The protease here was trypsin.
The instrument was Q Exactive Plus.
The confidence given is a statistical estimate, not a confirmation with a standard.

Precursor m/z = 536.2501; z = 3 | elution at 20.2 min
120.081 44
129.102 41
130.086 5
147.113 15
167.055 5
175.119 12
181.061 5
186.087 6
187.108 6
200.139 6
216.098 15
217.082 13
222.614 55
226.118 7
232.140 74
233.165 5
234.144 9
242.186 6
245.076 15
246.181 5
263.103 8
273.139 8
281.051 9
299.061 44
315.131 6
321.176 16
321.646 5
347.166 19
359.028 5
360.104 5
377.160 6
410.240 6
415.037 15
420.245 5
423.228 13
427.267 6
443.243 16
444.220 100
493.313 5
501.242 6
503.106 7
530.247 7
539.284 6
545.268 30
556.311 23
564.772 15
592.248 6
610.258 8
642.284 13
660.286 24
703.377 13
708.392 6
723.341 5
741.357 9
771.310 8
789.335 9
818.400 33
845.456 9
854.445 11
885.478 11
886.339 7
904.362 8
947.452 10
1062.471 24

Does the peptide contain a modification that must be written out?
No modifications to list.

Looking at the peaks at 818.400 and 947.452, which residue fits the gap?
Subtraction gives 129.052, which matches the residue mass of glutamate (E) (129.043).

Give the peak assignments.
175.119 -> y1 | 232.140 -> y2 | 347.166 -> y3 | 444.220 -> y4 | 222.614 -> y4++ | 545.268 -> y5 | 273.139 -> y5++ | 660.286 -> y6 | 789.335 -> y7 | 904.362 -> y8 | 242.186 -> b2 | 427.267 -> b4 | 556.311 -> b5 | 703.377 -> b6 | 818.400 -> b7 | 947.452 -> b8 | 1062.471 -> b9 | 642.284 -> y6-H2O | 321.646 -> y6-H2O++ | 410.240 -> b4-NH3 | 539.284 -> b5-NH3 | 530.247 -> precursor-H2O+++ | 186.087 -> int. GQ | 217.082 -> int. DT | 245.076 -> int. DE | 263.103 -> int. FD | 315.131 -> int. GQE | 360.104 -> int. DED | 120.081 -> imm F

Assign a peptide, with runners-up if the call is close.
  KLGQEFDEDTPDGR 0.99

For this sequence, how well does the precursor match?
Calc. m/z 536.2496, error +0.9 ppm.

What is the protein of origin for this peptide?
Fatty acid-binding protein, muscle (NEZAVI_LOCUS14214, A0A9P0MWI2), residues 68 to 81.

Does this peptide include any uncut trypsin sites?
1 found, after K1.